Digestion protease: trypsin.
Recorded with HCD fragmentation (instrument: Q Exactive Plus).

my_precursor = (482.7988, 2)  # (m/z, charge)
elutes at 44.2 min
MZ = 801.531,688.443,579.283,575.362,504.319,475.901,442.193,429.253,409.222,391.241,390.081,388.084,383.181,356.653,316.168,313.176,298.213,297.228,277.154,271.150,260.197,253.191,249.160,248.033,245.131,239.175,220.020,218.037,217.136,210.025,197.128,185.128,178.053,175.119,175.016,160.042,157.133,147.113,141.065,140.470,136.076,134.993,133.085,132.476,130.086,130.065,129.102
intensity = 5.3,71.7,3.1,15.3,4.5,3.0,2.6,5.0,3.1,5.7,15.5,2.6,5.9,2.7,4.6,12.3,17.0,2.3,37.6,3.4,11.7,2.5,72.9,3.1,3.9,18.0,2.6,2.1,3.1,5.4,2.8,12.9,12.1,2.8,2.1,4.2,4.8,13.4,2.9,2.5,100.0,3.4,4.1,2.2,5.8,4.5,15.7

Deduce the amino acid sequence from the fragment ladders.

The precursor sits at m/z 482.7988 with charge 2+, so the neutral mass is 963.583 Da.

y ladder from the C-terminus, baseline water + proton = 19.018:
y1 147.113: +128.095 = K
y2 260.197: +113.084 = L/I
y3 391.241: +131.044 = M
y4 504.319: +113.078 = L/I
y5 575.362: +71.043 = A
y6 688.443: +113.081 = L/I
y7 801.531: +113.088 = L/I
What is left from the last y ion to MH+: 163.06 = Y

The spectrum is assigned to YLLAIMIK, calculated mass 963.583 Da. Caveat: nothing in these steps tells L from I.

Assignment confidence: high
Marked peaks:
y(1)-H2O	129.102
y(1)-NH3	130.086
Y immonium	136.076
y(1)	147.113
LA-CO internal	157.133
LA internal	185.128
IM-CO internal	217.136
IM internal	245.131
a(2)	249.160
y(2)	260.197
b(2)	277.154
LLA internal	298.213
AIM internal	316.168
y(3)	391.241
LAIM internal	429.253
y(4)	504.319
y(5)	575.362
y(6)	688.443
y(7)	801.531